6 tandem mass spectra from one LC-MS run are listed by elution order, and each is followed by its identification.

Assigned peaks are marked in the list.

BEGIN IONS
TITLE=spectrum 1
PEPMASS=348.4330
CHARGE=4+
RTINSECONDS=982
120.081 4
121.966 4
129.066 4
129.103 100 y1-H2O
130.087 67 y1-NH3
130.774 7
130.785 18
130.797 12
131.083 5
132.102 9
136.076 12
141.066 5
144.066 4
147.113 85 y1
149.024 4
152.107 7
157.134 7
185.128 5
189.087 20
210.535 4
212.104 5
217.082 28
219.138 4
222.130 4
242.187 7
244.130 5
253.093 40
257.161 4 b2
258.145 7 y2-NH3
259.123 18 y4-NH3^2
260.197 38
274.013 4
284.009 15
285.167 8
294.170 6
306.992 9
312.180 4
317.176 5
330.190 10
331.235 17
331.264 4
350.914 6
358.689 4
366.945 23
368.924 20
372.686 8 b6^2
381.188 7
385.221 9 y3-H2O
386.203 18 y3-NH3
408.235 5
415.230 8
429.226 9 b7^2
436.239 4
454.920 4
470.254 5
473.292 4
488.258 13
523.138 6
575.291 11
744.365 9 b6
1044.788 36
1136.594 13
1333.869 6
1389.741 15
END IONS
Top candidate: KQRDSEIMQQK
Conf.: 90%
Molecular formula: C56H99N19O20S
Calculated mass: 1389.7034 Da
Precursor error: -0.4 ppm
Intensity explained: 39%

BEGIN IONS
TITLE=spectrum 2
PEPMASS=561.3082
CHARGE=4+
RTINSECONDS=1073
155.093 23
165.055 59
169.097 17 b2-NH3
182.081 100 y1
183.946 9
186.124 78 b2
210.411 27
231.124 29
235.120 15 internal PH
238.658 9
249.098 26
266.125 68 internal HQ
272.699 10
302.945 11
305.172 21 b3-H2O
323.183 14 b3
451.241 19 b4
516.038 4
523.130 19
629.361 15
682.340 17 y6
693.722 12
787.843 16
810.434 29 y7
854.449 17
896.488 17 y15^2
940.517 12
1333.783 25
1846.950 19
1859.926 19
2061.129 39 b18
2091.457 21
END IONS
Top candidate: GKHQPHKVTQYKKGKDSLY
Conf.: 90%
Molecular formula: C101H160N30O28
Calculated mass: 2241.2018 Da
Precursor error: +0.8 ppm
Intensity explained: 53%

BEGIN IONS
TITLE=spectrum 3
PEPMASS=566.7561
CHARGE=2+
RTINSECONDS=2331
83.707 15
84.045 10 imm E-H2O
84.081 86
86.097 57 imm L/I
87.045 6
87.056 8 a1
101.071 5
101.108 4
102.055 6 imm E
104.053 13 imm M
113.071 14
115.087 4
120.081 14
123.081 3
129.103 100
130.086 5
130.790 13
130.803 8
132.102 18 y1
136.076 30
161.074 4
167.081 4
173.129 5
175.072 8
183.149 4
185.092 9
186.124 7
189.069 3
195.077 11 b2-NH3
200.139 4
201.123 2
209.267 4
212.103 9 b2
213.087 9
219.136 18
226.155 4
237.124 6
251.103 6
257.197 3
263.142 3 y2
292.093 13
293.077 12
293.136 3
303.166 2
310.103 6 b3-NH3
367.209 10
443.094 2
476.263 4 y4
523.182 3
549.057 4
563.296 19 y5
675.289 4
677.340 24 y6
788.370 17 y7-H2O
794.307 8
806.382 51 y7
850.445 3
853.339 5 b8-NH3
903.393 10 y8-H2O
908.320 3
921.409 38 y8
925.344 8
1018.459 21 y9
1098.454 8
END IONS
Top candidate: NPDENSRGML
Conf.: 99%
Molecular formula: C44H73N15O18S
Calculated mass: 1131.4979 Da
Precursor error: -0.2 ppm
Intensity explained: 40%

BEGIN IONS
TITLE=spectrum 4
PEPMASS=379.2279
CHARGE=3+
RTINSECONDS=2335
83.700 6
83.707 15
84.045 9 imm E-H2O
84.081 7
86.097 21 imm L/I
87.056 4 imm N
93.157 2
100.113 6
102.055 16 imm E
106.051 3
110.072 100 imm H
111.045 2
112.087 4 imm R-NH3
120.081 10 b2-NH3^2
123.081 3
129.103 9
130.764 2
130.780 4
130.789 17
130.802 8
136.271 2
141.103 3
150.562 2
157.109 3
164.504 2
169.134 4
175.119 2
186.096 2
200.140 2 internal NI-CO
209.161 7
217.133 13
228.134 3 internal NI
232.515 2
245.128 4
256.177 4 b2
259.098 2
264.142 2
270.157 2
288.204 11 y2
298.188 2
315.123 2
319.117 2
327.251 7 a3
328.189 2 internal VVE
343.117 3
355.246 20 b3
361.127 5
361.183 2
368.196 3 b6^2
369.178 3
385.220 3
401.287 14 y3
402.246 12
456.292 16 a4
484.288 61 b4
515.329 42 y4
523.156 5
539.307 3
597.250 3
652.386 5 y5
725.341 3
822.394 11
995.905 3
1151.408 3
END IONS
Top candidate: RVVEHNIRI
Conf.: 99%
Molecular formula: C49H86N18O13
Calculated mass: 1134.6622 Da
Precursor error: -0.3 ppm
Intensity explained: 63%

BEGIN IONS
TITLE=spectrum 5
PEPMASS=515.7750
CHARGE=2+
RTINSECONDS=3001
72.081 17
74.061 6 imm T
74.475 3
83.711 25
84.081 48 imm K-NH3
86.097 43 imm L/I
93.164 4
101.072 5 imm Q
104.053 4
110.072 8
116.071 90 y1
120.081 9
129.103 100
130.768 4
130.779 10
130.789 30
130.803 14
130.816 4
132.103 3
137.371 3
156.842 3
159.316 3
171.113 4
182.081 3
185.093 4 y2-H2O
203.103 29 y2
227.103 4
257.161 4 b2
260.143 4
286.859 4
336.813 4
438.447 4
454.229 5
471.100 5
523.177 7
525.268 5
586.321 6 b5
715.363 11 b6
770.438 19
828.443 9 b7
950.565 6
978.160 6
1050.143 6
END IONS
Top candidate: KQTDLELSP
Conf.: 99%
Molecular formula: C44H75N11O17
Calculated mass: 1029.5342 Da
Precursor error: +1.2 ppm
Intensity explained: 43%

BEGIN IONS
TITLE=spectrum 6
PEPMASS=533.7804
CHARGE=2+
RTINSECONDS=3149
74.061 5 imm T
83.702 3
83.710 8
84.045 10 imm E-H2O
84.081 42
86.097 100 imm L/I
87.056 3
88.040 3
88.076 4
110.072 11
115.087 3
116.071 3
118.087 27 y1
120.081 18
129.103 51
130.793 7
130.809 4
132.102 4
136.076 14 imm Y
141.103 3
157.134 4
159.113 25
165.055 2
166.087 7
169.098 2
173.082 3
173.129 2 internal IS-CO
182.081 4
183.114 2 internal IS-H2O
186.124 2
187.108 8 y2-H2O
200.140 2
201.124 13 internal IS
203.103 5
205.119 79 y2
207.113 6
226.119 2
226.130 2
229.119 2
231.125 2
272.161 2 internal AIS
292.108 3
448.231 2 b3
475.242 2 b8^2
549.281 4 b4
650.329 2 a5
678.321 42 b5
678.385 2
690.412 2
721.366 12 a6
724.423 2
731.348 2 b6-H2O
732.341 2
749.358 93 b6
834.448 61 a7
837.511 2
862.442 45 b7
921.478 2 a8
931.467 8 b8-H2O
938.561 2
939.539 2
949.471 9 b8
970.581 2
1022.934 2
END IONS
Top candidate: RQYTEAISV
Conf.: 99%
Molecular formula: C46H75N13O16
Calculated mass: 1065.5455 Da
Precursor error: +0.7 ppm
Intensity explained: 68%

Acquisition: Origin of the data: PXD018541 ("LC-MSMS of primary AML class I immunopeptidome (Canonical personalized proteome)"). The sample originates from Homo sapiens. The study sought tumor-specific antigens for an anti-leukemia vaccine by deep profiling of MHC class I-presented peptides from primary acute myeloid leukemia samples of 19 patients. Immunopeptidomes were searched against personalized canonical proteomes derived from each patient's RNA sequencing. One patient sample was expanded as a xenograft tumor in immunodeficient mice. Experimental condition: material: leukemic blasts; clinical group: acute myeloid leukemia; extract: MHC class I peptides. Note that the peptides were measured with no protease digestion. Run on Q Exactive HF.